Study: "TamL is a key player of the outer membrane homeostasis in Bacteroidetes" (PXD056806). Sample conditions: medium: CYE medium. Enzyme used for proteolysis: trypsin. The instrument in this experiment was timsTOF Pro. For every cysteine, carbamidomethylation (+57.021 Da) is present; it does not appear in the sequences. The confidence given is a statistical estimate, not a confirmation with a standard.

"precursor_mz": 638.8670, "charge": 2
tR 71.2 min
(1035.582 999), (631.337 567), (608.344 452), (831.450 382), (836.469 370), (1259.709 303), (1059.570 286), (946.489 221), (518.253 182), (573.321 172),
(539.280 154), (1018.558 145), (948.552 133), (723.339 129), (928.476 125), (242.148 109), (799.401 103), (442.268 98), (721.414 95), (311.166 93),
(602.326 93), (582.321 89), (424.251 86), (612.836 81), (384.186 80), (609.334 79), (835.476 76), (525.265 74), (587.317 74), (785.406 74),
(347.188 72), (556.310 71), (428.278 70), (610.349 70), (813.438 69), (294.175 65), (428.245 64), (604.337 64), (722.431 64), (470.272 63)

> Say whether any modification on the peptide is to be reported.
Modifications to report: none.

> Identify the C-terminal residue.
Lysine, K.

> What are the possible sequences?
IQSLNLGGFISK, probability 0.99

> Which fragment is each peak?
242.148 is b2 | 311.166 is b3-H2O | 424.251 is b4-H2O | 442.268 is b4 | 539.280 is b5-NH3 | 556.310 is b5 | 573.321 is y11-H2O++ | 582.321 is y11++ | 608.344 is y6 | 721.414 is y7 | 835.476 is y8 | 948.552 is y9 | 1018.558 is y10-NH3 | 1035.582 is y10